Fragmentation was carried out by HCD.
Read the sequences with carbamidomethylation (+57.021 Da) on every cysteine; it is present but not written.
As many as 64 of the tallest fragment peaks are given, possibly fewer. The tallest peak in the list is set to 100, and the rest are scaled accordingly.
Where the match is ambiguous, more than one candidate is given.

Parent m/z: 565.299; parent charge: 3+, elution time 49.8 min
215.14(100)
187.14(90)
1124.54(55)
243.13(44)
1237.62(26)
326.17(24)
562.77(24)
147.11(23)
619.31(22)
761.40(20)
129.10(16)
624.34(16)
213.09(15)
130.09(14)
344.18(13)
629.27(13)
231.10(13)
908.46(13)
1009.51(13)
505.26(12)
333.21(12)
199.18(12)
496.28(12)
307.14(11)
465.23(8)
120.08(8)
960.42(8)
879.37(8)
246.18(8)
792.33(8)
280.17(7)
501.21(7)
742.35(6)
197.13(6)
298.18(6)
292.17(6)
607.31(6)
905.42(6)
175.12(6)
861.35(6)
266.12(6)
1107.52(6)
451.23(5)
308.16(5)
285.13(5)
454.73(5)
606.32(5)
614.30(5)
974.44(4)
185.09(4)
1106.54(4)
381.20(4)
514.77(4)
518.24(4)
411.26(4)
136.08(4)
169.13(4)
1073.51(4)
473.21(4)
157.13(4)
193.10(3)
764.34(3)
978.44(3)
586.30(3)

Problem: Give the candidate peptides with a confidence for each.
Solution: IETIIN[Deamidated]TFHQYSVK
Posterior probability: 0.99

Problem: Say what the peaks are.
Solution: [(215.14, "a2"), (1124.54, "y9"), (243.13, "b2"), (1237.62, "y10"), (326.17, "b3-H2O"), (562.77, "y9++"), (147.11, "y1"), (619.31, "y10++"), (761.40, "y6"), (129.10, "y1-H2O"), (624.34, "y5"), (213.09, "int(ET-H2O)"), (130.09, "y1-NH3"), (344.18, "b3"), (231.10, "int(ET)"), (908.46, "y7"), (1009.51, "y8"), (505.26, "y8++"), (333.21, "y3"), (496.28, "y4"), (120.08, "imm. F"), (246.18, "y2"), (501.21, "int(N[Deamidated]TFH)"), (607.31, "y5-NH3"), (266.12, "int(HQ)"), (1107.52, "y9-NH3"), (285.13, "int(FH)"), (454.73, "y7++"), (606.32, "y5-H2O"), (1106.54, "y9-H2O"), (381.20, "y6++"), (136.08, "imm. Y")]